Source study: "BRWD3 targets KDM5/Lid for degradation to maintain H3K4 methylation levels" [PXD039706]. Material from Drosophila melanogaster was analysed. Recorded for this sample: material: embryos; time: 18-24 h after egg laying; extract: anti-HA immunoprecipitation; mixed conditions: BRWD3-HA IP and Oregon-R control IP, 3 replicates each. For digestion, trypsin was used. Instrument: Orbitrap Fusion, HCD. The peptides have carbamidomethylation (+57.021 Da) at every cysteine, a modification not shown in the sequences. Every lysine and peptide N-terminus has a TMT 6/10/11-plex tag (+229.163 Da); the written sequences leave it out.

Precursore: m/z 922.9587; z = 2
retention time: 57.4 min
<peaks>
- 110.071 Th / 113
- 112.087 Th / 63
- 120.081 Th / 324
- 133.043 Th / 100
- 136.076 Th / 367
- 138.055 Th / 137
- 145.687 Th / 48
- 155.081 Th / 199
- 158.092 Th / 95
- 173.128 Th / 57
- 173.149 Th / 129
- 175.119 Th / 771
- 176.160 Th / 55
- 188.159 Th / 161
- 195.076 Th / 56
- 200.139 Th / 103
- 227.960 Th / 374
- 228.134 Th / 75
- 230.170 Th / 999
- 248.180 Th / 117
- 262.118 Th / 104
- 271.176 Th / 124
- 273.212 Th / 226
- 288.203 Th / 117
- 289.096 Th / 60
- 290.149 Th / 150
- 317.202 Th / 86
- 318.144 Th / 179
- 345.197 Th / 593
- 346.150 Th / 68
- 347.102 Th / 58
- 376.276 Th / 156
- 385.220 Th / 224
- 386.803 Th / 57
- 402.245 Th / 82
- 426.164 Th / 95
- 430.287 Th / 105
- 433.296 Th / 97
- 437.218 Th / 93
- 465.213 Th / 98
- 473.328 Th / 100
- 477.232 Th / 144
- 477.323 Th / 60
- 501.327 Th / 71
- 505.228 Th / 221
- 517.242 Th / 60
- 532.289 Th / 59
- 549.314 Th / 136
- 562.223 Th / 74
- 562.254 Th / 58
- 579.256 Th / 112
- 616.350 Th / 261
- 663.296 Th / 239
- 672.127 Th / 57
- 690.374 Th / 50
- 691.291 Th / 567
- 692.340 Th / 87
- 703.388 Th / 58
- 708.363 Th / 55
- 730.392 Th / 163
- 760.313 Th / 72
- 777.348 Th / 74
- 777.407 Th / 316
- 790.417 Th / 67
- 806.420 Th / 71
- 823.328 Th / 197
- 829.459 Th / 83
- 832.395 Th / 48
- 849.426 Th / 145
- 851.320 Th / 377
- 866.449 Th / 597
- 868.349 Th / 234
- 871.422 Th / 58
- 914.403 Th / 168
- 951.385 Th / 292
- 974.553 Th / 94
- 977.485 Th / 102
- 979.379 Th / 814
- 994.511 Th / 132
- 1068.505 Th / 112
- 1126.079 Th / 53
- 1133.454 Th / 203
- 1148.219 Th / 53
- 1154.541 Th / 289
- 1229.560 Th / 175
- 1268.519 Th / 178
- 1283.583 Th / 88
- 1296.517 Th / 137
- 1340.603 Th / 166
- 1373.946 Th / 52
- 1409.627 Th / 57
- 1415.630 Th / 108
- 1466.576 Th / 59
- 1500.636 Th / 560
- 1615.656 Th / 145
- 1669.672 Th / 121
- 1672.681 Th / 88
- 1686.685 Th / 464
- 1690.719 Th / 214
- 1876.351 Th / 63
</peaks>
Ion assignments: [(175.119, "y1 +R"), (288.203, "y2 +I"), (690.374, "y6"), (777.407, "y7 +S"), (1229.560, "y11"), (1415.630, "y13 +AD"), (317.202, "b1 +S"), (430.287, "b2 +L"), (501.327, "b3 +A"), (616.350, "b4 +D"), (703.388, "b5 +S"), (790.417, "b6 +S"), (1068.505, "b8 +YD"), (158.092, "y1-NH3"), (271.176, "y2-NH3"), (473.328, "a3"), (112.087, "immonium R-NH3"), (136.076, "immonium Y"), (230.170, "tag ion")]
Proposed peptide: SLADSSYDSEVSSIR - firm
PTMs: only the fixed ones; Intensity explained: 24%; Taxon: Drosophila melanogaster